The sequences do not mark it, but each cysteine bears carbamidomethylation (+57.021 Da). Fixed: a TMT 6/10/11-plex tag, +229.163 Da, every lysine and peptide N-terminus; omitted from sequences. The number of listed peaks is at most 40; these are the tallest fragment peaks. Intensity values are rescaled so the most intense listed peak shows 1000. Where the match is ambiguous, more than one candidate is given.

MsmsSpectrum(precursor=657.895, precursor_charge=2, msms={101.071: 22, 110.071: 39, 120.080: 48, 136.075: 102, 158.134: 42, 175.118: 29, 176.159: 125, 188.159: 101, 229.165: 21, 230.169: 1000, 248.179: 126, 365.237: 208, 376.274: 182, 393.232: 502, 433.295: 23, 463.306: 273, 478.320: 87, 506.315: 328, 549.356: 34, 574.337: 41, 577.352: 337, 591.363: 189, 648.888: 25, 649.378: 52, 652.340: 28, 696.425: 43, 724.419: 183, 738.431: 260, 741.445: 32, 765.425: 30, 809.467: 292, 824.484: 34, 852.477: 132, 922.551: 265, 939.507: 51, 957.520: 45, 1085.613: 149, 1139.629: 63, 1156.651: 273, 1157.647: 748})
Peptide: YLAFQSK
Confidence: firm, 99%
Formula: C57[13C]8H101N11[15N]2O15
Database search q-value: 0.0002
Protein: glutamyl aminopeptidase (NEMVEDRAFT_v1g207110, A7S5H5)
Protein positions: 468-474
Species: Nematostella vectensis
Order not shown by the fragments: none
Fragment ions: imm. Q at 101.071, imm. F at 120.080, imm. Y at 136.075, cleaved tag at 230.169, a1 at 365.237, y1 at 376.274, b1 at 393.232, y2 at 463.306, a2 at 478.320, b2 at 506.315, a3 at 549.356, y3-NH3 at 574.337, b3 at 577.352, y3 at 591.363, p-H2O²⁺ at 648.888, p-NH3²⁺ at 649.378, a4 at 696.425, b4 at 724.419, y4 at 738.431, y5 at 809.467, a5 at 824.484, b5 at 852.477, y6 at 922.551, b6 at 939.507

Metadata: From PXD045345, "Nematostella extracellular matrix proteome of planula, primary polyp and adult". The sample was taken from Nematostella vectensis. The peptides result from digestion with trypsin. MS used: Q Exactive.